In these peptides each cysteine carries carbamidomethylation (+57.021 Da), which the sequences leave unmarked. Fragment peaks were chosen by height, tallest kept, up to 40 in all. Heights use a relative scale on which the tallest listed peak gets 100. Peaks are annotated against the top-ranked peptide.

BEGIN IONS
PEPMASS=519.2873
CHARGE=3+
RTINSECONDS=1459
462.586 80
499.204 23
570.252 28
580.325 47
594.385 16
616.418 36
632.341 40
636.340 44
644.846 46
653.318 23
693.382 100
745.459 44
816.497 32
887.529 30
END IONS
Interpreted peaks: 616.418 = y5, 745.459 = y6, 816.497 = y7, 887.529 = y8, 580.325 = y11(2+), 644.846 = y12(2+), 693.382 = y13(2+), 462.586 = y13(3+), 636.340 = y12-NH3(2+), 570.252 = internal-PEGSQA
Suggested sequence: AVPEGSQAAESLLRK - 0.99
Modifications: none; Calculated mass: 1554.8366 Da; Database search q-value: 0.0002; Protein match: Acetyl-coenzyme A carboxylase carboxyl transferase subunit beta, chloroplastic (accD, P56765); Protein's organism: Arabidopsis thaliana; Precursor neutral mass: 1554.840 Da

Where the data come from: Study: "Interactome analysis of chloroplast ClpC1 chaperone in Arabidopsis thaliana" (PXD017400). Organism of origin: Arabidopsis thaliana. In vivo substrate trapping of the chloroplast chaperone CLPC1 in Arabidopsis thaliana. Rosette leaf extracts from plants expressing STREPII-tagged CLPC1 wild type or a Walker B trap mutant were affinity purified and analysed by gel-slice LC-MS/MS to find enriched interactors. Recorded for this sample: material: rosette leaf, StrepTactin affinity eluate. Digest: trypsin. Which instrument? Q Exactive.